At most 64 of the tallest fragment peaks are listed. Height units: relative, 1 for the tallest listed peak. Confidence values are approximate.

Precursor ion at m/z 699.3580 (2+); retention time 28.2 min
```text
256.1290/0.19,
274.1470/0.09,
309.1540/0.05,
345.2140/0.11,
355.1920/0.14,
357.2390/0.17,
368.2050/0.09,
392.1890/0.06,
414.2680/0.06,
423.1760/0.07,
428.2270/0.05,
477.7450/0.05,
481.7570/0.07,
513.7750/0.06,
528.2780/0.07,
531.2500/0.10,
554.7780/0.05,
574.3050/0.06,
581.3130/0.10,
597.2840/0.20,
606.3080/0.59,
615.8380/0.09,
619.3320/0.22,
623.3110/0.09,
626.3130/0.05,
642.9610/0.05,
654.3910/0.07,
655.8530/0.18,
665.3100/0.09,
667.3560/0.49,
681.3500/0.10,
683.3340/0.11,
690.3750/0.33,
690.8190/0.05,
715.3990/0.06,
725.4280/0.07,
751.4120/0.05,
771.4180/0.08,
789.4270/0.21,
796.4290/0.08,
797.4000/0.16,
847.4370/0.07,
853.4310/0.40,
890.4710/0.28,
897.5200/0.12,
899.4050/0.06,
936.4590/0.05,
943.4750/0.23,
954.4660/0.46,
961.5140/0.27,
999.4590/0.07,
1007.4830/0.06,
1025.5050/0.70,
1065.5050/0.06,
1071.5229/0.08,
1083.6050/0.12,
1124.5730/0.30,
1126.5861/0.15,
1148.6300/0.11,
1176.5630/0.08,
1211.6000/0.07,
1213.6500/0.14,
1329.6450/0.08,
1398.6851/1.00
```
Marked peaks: {"683.3340": "y5", "853.4310": "y7 +GL", "954.4660": "y8 +T", "477.7450": "y8++", "1025.5050": "y9 +A", "1124.5730": "y10 +V", "1211.6000": "y11 +S", "606.3080": "y11++", "655.8530": "y12++ +V", "715.3990": "b8", "626.3130": "b12++", "789.4270": "y7-CH4SO", "890.4710": "y8-CH4SO", "936.4590": "y8-H2O", "961.5140": "y9-CH4SO", "1007.4830": "y9-H2O", "256.1290": "b3-H2O", "355.1920": "b4-H2O", "423.1760": "internal M(ox)M(ox)K"}
Suggested sequence: SVSVATGLNM(ox)M(ox)KK (0.99)
PTMs: oxidation on M10 and oxidation on M11
Elemental formula: C57H104N16O20S2
Error: -2.8 ppm
Matched intensity: 42%
Cleavages seen: 8 of 12
Source protein: BAR/IMD domain-containing adapter protein 2-like 1 (BAIAP2L1, Q9UHR4)
Protein positions: 329-341
Measured neutral mass: 1396.701 Da
Order not fixed by the main ion series: G7-L8, N9-K12

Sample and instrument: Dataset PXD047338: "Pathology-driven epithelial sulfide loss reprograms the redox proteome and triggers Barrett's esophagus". Taxon: Homo sapiens. Recorded for this sample: material: esophageal biopsy. The digesting enzyme was trypsin. The mass spectrometer was timsTOF Pro 2.